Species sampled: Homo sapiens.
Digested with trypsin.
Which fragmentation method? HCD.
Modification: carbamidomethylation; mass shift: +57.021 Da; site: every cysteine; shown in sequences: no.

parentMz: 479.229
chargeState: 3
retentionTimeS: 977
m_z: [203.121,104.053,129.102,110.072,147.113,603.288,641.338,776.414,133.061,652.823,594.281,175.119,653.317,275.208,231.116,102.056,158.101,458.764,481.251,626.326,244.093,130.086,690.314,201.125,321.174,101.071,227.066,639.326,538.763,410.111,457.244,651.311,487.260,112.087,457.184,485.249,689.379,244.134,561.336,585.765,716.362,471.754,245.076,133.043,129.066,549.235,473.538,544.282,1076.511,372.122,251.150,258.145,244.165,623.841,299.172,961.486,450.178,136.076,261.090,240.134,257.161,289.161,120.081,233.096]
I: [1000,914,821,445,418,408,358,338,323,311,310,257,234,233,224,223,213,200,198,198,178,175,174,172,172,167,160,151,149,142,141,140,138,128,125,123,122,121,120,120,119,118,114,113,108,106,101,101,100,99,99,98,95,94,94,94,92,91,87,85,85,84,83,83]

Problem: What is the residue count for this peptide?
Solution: Its length is 13 residues.

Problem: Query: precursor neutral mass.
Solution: Mass (neutral) 1434.665 Da, computed as (m/z − 1.00728) × 3.

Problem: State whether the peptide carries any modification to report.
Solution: No, none to report.

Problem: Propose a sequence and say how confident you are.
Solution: {"MVEDGQSGDLEKK": "99%"}

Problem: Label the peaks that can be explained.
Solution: imm. Q (101.07), imm. E (102.06), imm. M (104.05), y1-H2O (129.10), y1-NH3 (130.09), y1 (147.11), a2 (203.12), b2 (231.12), y2 (275.21), y9^2 (481.25), y10^2 (538.76), y11-H2O^2 (594.28), y11^2 (603.29), y12^2 (652.82), y6 (689.38), y7 (776.41), y9 (961.49), y10 (1076.51)

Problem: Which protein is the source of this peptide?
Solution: Ras-responsive element-binding protein 1 (RREB1, Q92766), residues 191 to 203.